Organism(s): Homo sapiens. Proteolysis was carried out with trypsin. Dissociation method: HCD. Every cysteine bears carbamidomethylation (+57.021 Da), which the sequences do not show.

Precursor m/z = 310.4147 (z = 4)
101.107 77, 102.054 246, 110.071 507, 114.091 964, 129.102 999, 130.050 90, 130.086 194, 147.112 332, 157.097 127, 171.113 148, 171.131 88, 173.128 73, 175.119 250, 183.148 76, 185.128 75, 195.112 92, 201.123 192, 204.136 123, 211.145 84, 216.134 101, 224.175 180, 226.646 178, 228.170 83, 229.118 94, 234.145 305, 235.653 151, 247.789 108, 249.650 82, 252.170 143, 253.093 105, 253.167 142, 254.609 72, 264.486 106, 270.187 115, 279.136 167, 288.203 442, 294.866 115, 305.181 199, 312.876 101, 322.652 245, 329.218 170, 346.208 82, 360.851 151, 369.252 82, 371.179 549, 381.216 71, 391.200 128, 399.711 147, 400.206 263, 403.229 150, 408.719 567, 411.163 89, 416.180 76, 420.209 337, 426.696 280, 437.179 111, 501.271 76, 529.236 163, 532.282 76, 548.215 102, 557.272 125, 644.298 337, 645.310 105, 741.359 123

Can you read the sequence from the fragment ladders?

With m/z 310.4147 and charge 4+, the precursor has a neutral mass of 1237.630 Da.

y-ion series, C-terminus onward, starting at 19.018 (water plus a proton):
y1 147.112: +128.094 = K
y2 234.145: +87.033 = S
y3 305.181: +71.036 = A
y4 420.209: +115.028 = D
y5 557.272: +137.063 = H
y6 644.298: +87.026 = S
y7 741.359: +97.061 = P
Subtracting the last y ion from MH+: 497.28 = a gap, left open

Combined: {497.28}PSHDASK. These steps give only the mass of each gap.

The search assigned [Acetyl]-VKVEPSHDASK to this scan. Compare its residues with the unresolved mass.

Gap 497.28 -> [Acetyl]-VKVE (497.285)
Whole peptide: calculated 1237.630 Da, measured 1237.630.

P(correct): 99%
Peak annotations: 101.107 -> immonium K | 102.054 -> immonium E | 110.071 -> immonium H | 114.091 -> a1 | 129.102 -> y1-H2O | 130.086 -> y1-NH3 | 147.112 -> y1 | 185.128 -> b3^2 | 201.123 -> int VE-CO | 216.134 -> y2-H2O | 228.170 -> int KV | 229.118 -> int VE | 234.145 -> y2 | 247.789 -> y7^3 | 249.650 -> b4^2 | 252.170 -> b2-H2O | 253.093 -> int HD | 279.136 -> y5^2 | 305.181 -> y3 | 322.652 -> y6^2 | 369.252 -> b3 | 371.179 -> y7^2 | 411.163 -> int SHDA | 420.209 -> y4 | 426.696 -> y8-H2O^2 | 437.179 -> int PSHD | 557.272 -> y5 | 644.298 -> y6 | 741.359 -> y7